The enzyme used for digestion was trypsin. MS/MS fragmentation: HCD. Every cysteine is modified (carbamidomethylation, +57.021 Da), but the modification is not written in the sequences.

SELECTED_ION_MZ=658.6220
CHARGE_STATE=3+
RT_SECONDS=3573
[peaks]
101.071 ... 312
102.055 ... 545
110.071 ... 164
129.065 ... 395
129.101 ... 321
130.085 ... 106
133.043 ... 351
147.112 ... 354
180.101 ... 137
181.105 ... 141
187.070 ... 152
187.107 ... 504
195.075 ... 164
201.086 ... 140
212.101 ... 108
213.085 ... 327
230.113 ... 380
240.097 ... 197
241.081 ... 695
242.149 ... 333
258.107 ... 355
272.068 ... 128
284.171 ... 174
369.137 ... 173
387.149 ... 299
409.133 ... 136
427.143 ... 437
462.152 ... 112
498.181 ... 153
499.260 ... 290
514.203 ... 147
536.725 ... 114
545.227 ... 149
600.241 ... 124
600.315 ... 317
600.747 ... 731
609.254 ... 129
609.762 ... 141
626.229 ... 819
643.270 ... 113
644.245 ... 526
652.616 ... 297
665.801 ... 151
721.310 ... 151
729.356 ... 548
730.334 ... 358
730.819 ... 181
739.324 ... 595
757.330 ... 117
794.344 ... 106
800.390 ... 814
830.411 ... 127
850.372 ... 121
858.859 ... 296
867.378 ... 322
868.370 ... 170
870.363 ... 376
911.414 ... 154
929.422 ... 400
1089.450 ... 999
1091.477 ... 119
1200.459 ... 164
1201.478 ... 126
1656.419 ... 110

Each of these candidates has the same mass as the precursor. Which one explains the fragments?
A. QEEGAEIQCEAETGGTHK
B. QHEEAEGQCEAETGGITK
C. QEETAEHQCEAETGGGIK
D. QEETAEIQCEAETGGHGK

QEEGAEIQCEAETGGTHK, choice A. Matched b and y ions by option: 17 for A, 1 for B, 4 for C and 6 for D.

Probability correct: 99%
Fragment annotation:
101.071,a(1)
102.055,immonium E
110.071,immonium H
129.065,internal GA
129.101,y(1)-H2O
130.085,y(1)-NH3
133.043,immonium C(cam)
147.112,y(1)
187.070,internal EG
201.086,internal AE
230.113,a(2)
240.097,b(2)-H2O
241.081,b(2)-NH3
242.149,internal IQ
258.107,b(2)
284.171,y(2)
369.137,b(3)-H2O
387.149,b(3)
427.143,b(4)-NH3
498.181,b(5)-NH3
499.260,y(5)
536.725,y(10)-NH3++
545.227,y(10)++
600.315,y(6)
600.747,y(11)-NH3++
609.254,y(11)++
609.762,y(11)++ M+1
626.229,b(6)-H2O
644.245,b(6)
652.616,precursor-H2O+++
665.801,y(12)++
721.310,y(13)-H2O++
729.356,y(7)
730.334,y(13)++
739.324,b(7)-H2O
757.330,b(7)
794.344,y(15)++
800.390,y(8)
850.372,y(16)-NH3++
858.859,y(16)++
867.378,b(8)-H2O
868.370,b(8)-NH3
911.414,y(9)-H2O
929.422,y(9)
1089.450,y(10)